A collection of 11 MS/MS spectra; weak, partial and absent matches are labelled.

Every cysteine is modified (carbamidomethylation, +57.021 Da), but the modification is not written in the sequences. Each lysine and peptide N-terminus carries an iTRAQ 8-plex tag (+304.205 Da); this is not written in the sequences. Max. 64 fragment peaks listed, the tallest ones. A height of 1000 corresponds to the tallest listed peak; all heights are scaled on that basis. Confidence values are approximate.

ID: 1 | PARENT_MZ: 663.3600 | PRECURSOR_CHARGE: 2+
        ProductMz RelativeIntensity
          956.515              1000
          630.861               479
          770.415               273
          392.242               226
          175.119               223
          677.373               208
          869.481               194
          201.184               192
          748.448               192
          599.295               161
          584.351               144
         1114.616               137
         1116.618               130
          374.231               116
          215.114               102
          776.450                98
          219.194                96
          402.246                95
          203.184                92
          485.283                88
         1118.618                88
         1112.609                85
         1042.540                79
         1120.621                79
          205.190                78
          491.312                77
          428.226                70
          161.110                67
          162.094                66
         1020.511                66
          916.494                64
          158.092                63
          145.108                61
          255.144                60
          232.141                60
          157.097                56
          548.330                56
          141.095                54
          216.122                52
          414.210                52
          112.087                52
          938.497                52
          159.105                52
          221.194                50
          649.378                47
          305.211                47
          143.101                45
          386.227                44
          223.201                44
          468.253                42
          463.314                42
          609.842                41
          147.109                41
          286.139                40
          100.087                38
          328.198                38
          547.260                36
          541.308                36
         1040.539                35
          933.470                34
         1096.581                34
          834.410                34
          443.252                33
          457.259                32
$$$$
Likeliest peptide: SVGEVM[+15.9949]GIGR at M+1
Estimated probability: 0.99
Theoretical neutral mass: 1323.7123 Da
From protein: Carbamoyl phosphate synthase arginine-specific large chain (PHATRDRAFT_24195, B7GEG8)
Protein positions: 748-757
Order not fixed by the main ion series: G7-I8
Identified fragments:
- y1+, 175.119
- y2+, 232.141
- y4+, 402.246
- y8+, 834.410
- y9+, 933.470
- b1+, 392.242
- b2+, 491.312
- b3+, 548.330
- b4+, 677.373
- b5+, 776.450
- y1-NH3+, 158.092
- y2-NH3+, 215.114
- y3-NH3+, 328.198
- y5-CH4SO+, 485.283
- y6-CH4SO+, 584.351
- y8-CH4SO+, 770.415
- y9-CH4SO+, 869.481
- a2+, 463.314
- a4+, 649.378
- a5+, 748.448
- precursor-CH4SO++, 630.861
- int. VGE, 286.139
- imm. R-NH3, 112.087
- intact tag, 305.211

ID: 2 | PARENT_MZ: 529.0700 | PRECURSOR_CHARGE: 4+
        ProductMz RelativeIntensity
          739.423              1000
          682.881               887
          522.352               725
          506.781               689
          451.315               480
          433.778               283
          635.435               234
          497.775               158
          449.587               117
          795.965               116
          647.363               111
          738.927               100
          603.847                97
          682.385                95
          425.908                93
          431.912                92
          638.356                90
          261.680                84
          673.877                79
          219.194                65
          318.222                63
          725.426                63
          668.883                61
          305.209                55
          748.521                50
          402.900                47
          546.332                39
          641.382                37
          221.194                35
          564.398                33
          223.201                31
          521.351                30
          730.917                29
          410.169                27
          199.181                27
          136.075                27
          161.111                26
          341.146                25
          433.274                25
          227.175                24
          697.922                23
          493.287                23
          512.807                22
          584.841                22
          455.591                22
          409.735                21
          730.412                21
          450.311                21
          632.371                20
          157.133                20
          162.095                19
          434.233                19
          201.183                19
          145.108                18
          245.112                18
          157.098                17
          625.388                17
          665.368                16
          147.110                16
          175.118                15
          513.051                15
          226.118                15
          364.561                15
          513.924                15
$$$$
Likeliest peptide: EKPQDSALIAK at M+1
Estimated probability: 0.99
Theoretical neutral mass: 2111.2718 Da
From protein: Heat shock protein 90 (PTTT1_LOCUS43166, A0A8J9X8K3)
Protein positions: 419-429
Order not fixed by the main ion series: E1-K2, P3-Q4
Identified fragments:
- y1+, 451.315
- y2+, 522.352
- y2++, 261.680
- y3+, 635.435
- y3++, 318.222
- y4+, 748.521
- b2++, 433.778
- b4++, 546.332
- b5++, 603.847
- b6++, 647.363
- b7++, 682.881
- b8++, 739.423
- b9++, 795.965
- b6-H2O++, 638.356
- b7-H2O++, 673.877
- b8-H2O++, 730.412
- int. LI-CO, 199.181
- int. PQ, 226.118
- int. LI, 227.175
- int. PQD, 341.146
- intact tag, 305.209
- b8-H2O++ 13C, 730.917

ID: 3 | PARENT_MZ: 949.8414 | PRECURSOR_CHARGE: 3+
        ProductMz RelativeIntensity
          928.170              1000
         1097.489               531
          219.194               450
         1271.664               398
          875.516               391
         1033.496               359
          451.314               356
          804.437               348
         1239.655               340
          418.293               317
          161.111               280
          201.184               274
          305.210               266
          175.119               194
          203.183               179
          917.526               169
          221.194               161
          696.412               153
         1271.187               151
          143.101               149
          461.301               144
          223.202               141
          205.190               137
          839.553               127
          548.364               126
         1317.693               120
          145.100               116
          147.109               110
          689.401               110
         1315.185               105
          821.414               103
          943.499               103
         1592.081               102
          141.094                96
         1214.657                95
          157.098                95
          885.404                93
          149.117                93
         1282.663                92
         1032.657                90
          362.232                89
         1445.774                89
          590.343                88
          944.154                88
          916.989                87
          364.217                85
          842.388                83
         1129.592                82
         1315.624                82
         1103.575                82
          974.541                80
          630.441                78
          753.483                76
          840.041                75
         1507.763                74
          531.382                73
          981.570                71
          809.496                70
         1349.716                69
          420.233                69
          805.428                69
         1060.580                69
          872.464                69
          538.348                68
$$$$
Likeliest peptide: GVEVDIGETLKPDEYIGM[+15.9949]TR at M+1
Estimated probability: 0.99
Theoretical neutral mass: 2845.4993 Da
From protein: Geranylgeranyl diphosphate reductase, chloroplastic (PTTT1_LOCUS1495, A0A8J9T4A5)
Protein positions: 11-30
Order not fixed by the main ion series: T9-K11, P12-D13, E14-T19
Identified fragments:
- y1+, 175.119
- y7+, 885.404
- y9+, 1097.489
- y12++, 872.464
- b1+, 362.232
- b2+, 461.301
- b3+, 590.343
- b4+, 689.401
- b5+, 804.437
- b6+, 917.526
- b7+, 974.541
- b8+, 1103.575
- b11++, 875.516
- y7-CH4SO+, 821.414
- y9-CH4SO+, 1033.496
- precursor-CH4SO+++, 928.170
- precursor-H2O+++, 943.499
- intact tag, 305.210

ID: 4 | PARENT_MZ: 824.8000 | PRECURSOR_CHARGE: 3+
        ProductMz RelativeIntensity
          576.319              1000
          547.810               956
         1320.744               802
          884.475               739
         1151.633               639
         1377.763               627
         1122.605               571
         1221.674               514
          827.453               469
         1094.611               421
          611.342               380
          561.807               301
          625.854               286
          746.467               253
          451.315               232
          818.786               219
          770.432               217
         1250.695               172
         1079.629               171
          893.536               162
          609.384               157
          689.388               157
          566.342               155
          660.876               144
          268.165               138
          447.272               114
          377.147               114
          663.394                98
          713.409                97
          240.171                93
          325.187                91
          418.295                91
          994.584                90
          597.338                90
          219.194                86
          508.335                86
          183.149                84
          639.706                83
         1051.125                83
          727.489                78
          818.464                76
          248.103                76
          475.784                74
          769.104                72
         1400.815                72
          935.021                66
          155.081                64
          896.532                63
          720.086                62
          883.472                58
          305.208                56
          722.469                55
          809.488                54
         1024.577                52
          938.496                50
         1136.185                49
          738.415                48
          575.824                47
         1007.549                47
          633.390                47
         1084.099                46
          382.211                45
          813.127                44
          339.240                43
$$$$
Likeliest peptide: LTNIFGGDVVGPLGGGFDK at M+1
Estimated probability: 0.99
Theoretical neutral mass: 2470.3681 Da
From protein: Phosphoribulokinase (Prk, B5Y5F0)
Protein positions: 66-84
Order not fixed by the main ion series: T2-N3, G6-D8, P12-L13
Identified fragments:
- y1+, 451.315
- y2+, 566.342
- y3+, 713.409
- y4+, 770.432
- y5+, 827.453
- y6+, 884.475
- y8+, 1094.611
- y8++, 547.810
- y9+, 1151.633
- y9++, 576.319
- y10+, 1250.695
- y10++, 625.854
- b1+, 418.295
- b3+, 633.390
- b4+, 746.467
- b5+, 893.536
- b8+, 1122.605
- b9+, 1221.674
- b10+, 1320.744
- b11+, 1377.763
- precursor-H2O+++, 818.464
- precursor-NH3+++, 818.786
- int. GP, 155.081
- int. GPL, 268.165
- int. GPLG, 325.187
- int. FGGD, 377.147

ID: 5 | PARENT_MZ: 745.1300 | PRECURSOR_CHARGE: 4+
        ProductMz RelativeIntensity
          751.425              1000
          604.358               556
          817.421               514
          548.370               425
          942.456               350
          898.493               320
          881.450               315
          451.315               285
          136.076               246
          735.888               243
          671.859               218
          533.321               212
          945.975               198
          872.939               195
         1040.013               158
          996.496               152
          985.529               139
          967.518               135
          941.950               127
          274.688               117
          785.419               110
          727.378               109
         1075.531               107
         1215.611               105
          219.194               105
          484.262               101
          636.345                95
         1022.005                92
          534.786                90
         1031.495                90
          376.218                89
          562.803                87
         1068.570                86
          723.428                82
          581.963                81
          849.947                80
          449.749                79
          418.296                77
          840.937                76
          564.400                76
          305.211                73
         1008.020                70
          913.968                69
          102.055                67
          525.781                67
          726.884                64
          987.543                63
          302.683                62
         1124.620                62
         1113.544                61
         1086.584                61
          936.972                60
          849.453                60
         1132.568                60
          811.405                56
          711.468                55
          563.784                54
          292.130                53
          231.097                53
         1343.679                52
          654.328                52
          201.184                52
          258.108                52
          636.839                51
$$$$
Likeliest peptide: LDAFFSTEQYQAFHEM[+15.9949]FLK at M+1
Estimated probability: 0.99
Theoretical neutral mass: 2975.4989 Da
From protein: Uncharacterized protein (PTTT1_LOCUS40719, A0A8J9SDX5)
Protein positions: 285-303
Order not fixed by the main ion series: E15-M16
Identified fragments:
- y1+, 451.315
- y2+, 564.400
- y3+, 711.468
- y5+, 987.543
- y6+, 1124.620
- y6++, 562.803
- y7++, 636.345
- y8++, 671.859
- y9++, 735.888
- y10++, 817.421
- y11++, 881.450
- y12++, 945.975
- y13++, 996.496
- y14++, 1040.013
- y15++, 1113.544
- b1+, 418.296
- b2+, 533.321
- b3+, 604.358
- b4+, 751.425
- b5+, 898.493
- b6+, 985.529
- b7+, 1086.584
- b8+, 1215.611
- b9+, 1343.679
- y9-H2O++, 726.884
- y9-NH3++, 727.378
- y10-CH4SO++, 785.419
- y11-CH4SO++, 849.453
- y11-NH3++, 872.939
- y12-CH4SO++, 913.968
- y12-H2O++, 936.972
- y14-NH3++, 1031.495
- b6-H2O+, 967.518
- b7-H2O+, 1068.570
- a4+, 723.428
- int. TE, 231.097
- int. EQ, 258.108
- int. QY, 292.130
- imm. E, 102.055
- imm. Y, 136.076
- intact tag, 305.211
- y11-CH4SO++ 13C, 849.947

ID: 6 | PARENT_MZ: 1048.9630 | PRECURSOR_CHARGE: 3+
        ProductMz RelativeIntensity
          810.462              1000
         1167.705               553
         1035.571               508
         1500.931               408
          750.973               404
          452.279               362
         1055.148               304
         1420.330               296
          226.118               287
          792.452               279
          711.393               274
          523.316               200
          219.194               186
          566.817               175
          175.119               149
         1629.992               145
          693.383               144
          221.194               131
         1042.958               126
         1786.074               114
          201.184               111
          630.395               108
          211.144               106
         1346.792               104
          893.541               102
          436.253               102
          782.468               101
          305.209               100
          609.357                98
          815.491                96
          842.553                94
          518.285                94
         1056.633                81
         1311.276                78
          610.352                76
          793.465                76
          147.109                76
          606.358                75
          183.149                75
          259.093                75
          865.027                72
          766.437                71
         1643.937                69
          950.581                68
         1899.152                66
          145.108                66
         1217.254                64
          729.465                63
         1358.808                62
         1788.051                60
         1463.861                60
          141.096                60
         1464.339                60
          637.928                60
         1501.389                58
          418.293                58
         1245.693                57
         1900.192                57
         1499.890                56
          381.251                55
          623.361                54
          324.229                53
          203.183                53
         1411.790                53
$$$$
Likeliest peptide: FASTVPQPLLGVEPEKLVTQILR at M+1
Estimated probability: 0.99
Theoretical neutral mass: 3142.8579 Da
From protein: OBG-type G domain-containing protein (PTTT1_LOCUS2734, A0A8J9S1W6)
Protein positions: 175-197
Order not fixed by the main ion series: P6-Q7, P8-L9, P14-E15, T19-L22
Identified fragments:
- y1+, 175.119
- y5+, 630.395
- y6+, 729.465
- y7+, 842.553
- y8++, 637.928
- y10+, 1500.931
- y10++, 750.973
- y11+, 1629.992
- y11++, 815.491
- y12++, 865.027
- y13+, 1786.074
- y13++, 893.541
- y14+, 1899.152
- y16++, 1055.148
- y18++, 1167.705
- y19++, 1217.254
- y21++, 1311.276
- y22++, 1346.792
- b1+, 452.279
- b2+, 523.316
- b3+, 610.352
- b4+, 711.393
- b5+, 810.462
- b7+, 1035.571
- b9+, 1245.693
- b10+, 1358.808
- b13+, 1643.937
- b4-H2O+, 693.383
- b5-H2O+, 792.452
- b21-NH3++, 1420.330
- a5+, 782.468
- precursor-NH3+++, 1042.958
- int. PL-CO, 183.149
- int. PL, 211.144
- int. PQ, 226.118
- int. PLL, 324.229
- int. PLLG, 381.251
- int. PQPL, 436.253
- int. PQPLLG, 606.358
- int. PLLGVE, 609.357

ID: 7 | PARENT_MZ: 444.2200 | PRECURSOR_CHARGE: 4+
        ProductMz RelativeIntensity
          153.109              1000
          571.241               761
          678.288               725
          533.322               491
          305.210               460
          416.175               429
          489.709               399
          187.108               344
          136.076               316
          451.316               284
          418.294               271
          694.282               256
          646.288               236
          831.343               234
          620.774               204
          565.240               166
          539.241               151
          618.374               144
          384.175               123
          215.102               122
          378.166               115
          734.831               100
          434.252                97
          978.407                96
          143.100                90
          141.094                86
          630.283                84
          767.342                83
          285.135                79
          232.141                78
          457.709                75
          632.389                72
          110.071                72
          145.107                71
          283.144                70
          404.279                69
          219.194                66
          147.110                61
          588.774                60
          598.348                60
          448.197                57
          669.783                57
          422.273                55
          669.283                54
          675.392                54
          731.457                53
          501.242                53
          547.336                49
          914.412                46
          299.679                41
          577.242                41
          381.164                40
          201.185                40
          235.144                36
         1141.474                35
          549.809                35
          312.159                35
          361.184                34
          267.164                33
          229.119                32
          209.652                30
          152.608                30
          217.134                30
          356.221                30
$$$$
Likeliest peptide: IDVYFHEGM[+15.9949]EGR at M+1
Estimated probability: 0.99
Theoretical neutral mass: 1771.8506 Da
Order not fixed by the main ion series: G8-M9, G11-R12
Identified fragments:
- y2+, 232.141
- y3+, 361.184
- y5+, 565.240
- y6+, 694.282
- y7+, 831.343
- y7++, 416.175
- y8+, 978.407
- y8++, 489.709
- y9+, 1141.474
- y9++, 571.241
- y9+++, 381.164
- y10++, 620.774
- y11++, 678.288
- b1+, 418.294
- b2+, 533.322
- b3+, 632.389
- y5-CH4SO+, 501.242
- y6-CH4SO+, 630.283
- y7-CH4SO+, 767.342
- y7-CH4SO++, 384.175
- y8-CH4SO+, 914.412
- y8-CH4SO++, 457.709
- y9-CH4SO++, 539.241
- y10-CH4SO++, 588.774
- y11-CH4SO++, 646.288
- y11-H2O++, 669.283
- int. DV-CO, 187.108
- int. DV, 215.102
- int. FH, 285.135
- int. DVY, 378.166
- int. YFH, 448.197
- int. YFHE, 577.242
- imm. H, 110.071
- imm. Y, 136.076
- intact tag, 305.210
- y11-H2O++ 13C, 669.783

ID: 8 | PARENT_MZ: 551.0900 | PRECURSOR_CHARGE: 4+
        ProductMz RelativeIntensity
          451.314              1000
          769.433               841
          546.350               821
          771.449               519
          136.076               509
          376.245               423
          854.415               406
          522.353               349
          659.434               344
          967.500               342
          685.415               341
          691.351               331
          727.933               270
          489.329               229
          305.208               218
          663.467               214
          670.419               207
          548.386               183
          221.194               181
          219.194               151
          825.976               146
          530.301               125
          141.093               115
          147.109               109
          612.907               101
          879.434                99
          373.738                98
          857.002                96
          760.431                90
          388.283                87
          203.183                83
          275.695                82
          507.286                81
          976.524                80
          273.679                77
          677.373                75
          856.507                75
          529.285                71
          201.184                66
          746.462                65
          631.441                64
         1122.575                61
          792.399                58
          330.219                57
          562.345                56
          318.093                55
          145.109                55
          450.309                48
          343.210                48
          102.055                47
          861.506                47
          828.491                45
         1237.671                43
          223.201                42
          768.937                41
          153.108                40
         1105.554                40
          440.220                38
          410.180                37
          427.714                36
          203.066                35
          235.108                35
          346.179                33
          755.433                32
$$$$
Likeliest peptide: ALGLSDDEKIVK at M+1
Estimated probability: 0.99
Theoretical neutral mass: 2199.3243 Da
From protein: Transketolase-like pyrimidine-binding domain-containing protein (PTTT1_LOCUS10508, A0A8J9SH34)
Protein positions: 168-179
Order not fixed by the main ion series: none
Identified fragments:
- y1+, 451.314
- y2++, 275.695
- y3+, 663.467
- y4++, 548.386
- y5++, 612.907
- y6++, 670.419
- y7++, 727.933
- y8++, 771.449
- y10++, 856.507
- b1+, 376.245
- b2+, 489.329
- b3+, 546.350
- b4+, 659.434
- b5+, 746.462
- b7+, 976.524
- b8+, 1105.554
- b9++, 769.433
- b10++, 825.976
- b9-H2O++, 760.431
- a4+, 631.441
- int. SD, 203.066
- int. SDD, 318.093
- int. EK, 562.345
- int. DEK, 677.373
- int. DDEK, 792.399
- imm. E, 102.055
- intact tag, 305.208
- y10++ 13C, 857.002

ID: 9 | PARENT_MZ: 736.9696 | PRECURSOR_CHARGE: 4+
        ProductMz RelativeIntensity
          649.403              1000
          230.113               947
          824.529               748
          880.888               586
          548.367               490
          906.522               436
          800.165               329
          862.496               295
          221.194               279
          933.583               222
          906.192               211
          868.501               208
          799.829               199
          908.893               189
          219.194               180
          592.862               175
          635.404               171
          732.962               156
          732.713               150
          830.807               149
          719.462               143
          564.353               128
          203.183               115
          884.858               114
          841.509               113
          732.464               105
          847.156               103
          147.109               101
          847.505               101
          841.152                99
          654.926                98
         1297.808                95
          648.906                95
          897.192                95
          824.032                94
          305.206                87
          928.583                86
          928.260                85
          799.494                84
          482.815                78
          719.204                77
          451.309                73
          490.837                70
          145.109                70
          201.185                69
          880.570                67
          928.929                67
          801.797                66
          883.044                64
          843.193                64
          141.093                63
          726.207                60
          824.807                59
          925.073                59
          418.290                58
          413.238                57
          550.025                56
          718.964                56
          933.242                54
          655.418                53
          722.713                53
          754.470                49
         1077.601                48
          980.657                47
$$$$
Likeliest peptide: no peptide assigned

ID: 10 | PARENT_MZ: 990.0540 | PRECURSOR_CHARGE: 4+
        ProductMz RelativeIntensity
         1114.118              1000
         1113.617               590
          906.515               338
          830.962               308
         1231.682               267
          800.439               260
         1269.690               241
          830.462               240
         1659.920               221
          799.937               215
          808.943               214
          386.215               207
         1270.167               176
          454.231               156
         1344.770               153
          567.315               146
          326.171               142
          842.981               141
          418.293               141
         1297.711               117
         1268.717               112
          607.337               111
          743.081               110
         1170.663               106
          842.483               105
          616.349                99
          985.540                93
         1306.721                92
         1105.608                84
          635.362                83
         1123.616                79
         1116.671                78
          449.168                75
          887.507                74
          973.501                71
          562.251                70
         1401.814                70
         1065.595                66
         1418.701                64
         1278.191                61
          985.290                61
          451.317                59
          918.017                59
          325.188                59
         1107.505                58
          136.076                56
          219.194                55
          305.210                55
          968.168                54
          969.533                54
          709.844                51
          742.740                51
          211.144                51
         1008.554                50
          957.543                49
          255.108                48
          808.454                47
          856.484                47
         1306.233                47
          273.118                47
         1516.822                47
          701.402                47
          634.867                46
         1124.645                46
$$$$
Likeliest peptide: ILSGSGSPLN[+0.9840]IGNTLPLNEIPLGSSIHNIELIPNR at M+2
Estimated probability: 0.90
Theoretical neutral mass: 3954.1733 Da
From protein: Large ribosomal subunit protein uL2c (rpl2, A0T0I1)
Protein positions: 116-150
Order not fixed by the main ion series: L2-S7, P8-L9, N13-L15, P16-L17, N18-I20, P21-I26, H27-I32, P33-R35
Identified fragments:
- y3+, 386.215
- y9+, 1105.608
- y15+, 1659.920
- y15++, 830.462
- y18++, 1008.554
- y20++, 1113.617
- y20+++, 742.740
- y24++, 1306.233
- b1+, 418.293
- b7+, 906.515
- b9+, 1116.671
- b10+, 1231.682
- b11+, 1344.770
- b12+, 1401.814
- y23-H2O++, 1268.717
- y24-NH3++, 1297.711
- y28-NH3++, 1516.822
- precursor-NH3++++, 985.290
- int. GNT-H2O, 255.108
- int. GNT, 273.118
- int. PLN, 325.188
- int. PLN[+0.9840], 326.171
- int. PLNE, 454.231
- int. PLNEI, 567.315
- y20+++ 13C, 743.081
- y15++ 13C, 830.962
- precursor-NH3++++ 13C, 985.540
- y20++ 13C, 1114.118

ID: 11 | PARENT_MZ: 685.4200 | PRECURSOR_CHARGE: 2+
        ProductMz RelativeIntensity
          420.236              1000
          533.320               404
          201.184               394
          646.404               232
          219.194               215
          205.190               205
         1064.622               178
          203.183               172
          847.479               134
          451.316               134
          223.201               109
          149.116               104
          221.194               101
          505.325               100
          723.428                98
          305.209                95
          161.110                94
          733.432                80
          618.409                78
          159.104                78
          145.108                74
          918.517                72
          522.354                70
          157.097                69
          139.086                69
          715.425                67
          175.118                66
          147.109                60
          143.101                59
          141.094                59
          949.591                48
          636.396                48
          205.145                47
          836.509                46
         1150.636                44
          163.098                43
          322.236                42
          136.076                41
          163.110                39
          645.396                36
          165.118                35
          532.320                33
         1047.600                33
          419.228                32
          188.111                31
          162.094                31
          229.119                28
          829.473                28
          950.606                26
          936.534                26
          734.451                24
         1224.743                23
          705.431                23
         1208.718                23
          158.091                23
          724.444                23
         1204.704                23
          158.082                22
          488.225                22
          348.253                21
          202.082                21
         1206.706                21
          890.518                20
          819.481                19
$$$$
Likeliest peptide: DLLSNAK at M+1
Estimated probability: 0.99
Theoretical neutral mass: 1367.8234 Da
Order not fixed by the main ion series: none
Identified fragments:
- y1+, 451.316
- y2+, 522.354
- y3+, 636.396
- y4+, 723.428
- y5+, 836.509
- y6+, 949.591
- b1+, 420.236
- b2+, 533.320
- b3+, 646.404
- b4+, 733.432
- b5+, 847.479
- b6+, 918.517
- y5-NH3+, 819.481
- b4-H2O+, 715.425
- b5-H2O+, 829.473
- a2+, 505.325
- a3+, 618.409
- a6+, 890.518
- int. SN, 202.082
- intact tag, 305.209

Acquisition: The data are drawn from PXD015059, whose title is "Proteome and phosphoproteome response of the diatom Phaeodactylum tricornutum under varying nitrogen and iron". This one is from Phaeodactylum tricornutum. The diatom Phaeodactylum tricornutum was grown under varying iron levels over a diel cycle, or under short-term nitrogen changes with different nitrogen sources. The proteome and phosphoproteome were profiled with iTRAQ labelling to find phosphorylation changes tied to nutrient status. Digestion enzyme: trypsin. The peptides were measured on LTQ Orbitrap Velos.